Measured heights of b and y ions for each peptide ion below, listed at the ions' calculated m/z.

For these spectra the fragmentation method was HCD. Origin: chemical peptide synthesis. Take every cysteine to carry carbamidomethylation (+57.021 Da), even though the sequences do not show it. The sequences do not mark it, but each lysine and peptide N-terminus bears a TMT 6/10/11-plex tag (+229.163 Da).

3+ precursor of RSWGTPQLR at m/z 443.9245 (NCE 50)
175.12|100 "y1"
193.64|30 "b1^2+"
237.16|11 "b2^2+"
257.16|3 "y4^2+"
288.20|18 "y2"
307.68|39 "y5^2+"
330.19|4 "b3^2+"
336.20|2 "y6^2+"
358.71|21 "b4^2+"
386.27|8 "b1"
409.23|14 "b5^2+"
416.26|25 "y3"
457.76|2 "b6^2+"
473.30|5 "b2"
513.31|46 "y4"
614.36|25 "y5"
659.38|2 "b3"
671.38|14 "y6"
716.40|7 "b4"
817.45|2 "b5"
857.46|3 "y7"
944.49|2 "y8"

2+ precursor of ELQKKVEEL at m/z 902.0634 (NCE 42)
359.21|100 "b1"
472.30|42 "b2"
479.31|6 "b4^2+"
600.36|43 "b3"
657.94|36 "b5^2+"
666.42|5 "y7^2+"
707.47|13 "b6^2+"
722.96|8 "y8^2+"
771.99|19 "b7^2+"
836.52|12 "b8^2+"
846.51|21 "y5"
957.61|21 "b4"
1203.77|7 "y6"
1331.83|6 "y7"
1444.91|4 "y8"

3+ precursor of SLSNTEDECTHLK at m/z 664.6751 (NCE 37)
313.71|38 "y3^2+"
317.20|11 "b1"
364.24|10 "y4^2+"
376.28|88 "y1"
430.29|15 "b2"
444.25|9 "y5^2+"
489.36|100 "y2"
508.77|9 "y6^2+"
517.32|18 "b3"
566.29|6 "y7^2+"
626.42|47 "y3"
630.81|2 "y8^2+"
631.36|28 "b4"
681.33|2 "y9^2+"
727.47|23 "y4"
732.41|21 "b5"
752.33|6 "b11^2+"
781.87|3 "y11^2+"
808.87|2 "b12^2+"
838.41|2 "y12^2+"
861.45|24 "b6"
887.50|10 "y5"
976.48|49 "b7"
1016.54|4 "y6"
1105.52|24 "b8"
1131.57|6 "y7"
1260.61|3 "y8"
1265.55|9 "b9"
1361.66|1 "y9"
1366.60|9 "b10"

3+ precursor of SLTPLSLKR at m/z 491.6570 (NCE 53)
175.12|64 "y1"
317.20|100 "b1"
430.29|85 "b2"
471.82|6 "y6^2+"
531.33|74 "b3"
732.49|3 "y4"
741.47|4 "b5"
845.58|2 "y5"
942.63|5 "y6"

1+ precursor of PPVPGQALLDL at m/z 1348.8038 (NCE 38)
327.22|18 "b1"
424.28|17 "b2"
523.34|100 "b3"
620.40|1 "b4"
677.42|9 "b5"
805.48|23 "b6"
826.47|8 "y8"
876.51|20 "b7"
989.60|11 "b8"
1102.68|5 "b9"
1217.71|9 "b10"

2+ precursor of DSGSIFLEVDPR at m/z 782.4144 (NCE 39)
175.12|18 "y1"
272.17|100 "y2"
345.20|6 "b1"
432.23|2 "b2"
489.25|2 "b3"
576.28|12 "b4"
689.37|12 "b5"
836.44|12 "b6"
949.52|5 "b7"
1078.56|6 "b8"
1177.63|2 "b9"
1292.66|9 "b10"

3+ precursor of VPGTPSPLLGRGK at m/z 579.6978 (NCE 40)
323.71|2 "y4^2+"
329.24|63 "b1"
376.28|4 "y1"
380.26|2 "y5^2+"
433.30|15 "y2"
483.31|4 "b3"
485.32|9 "y7^2+"
528.84|3 "y8^2+"
577.37|29 "y9^2+"
584.36|15 "b4"
627.89|6 "y10^2+"
646.42|4 "y4"
656.40|8 "y11^2+"
704.93|100 "y12^2+"
759.50|3 "y5"
768.45|10 "b6"
872.59|1 "y6"
969.64|9 "y7"
978.58|2 "b8"
1056.67|4 "y8"
1153.73|14 "y9"
1311.79|3 "y11"
1408.85|2 "y12"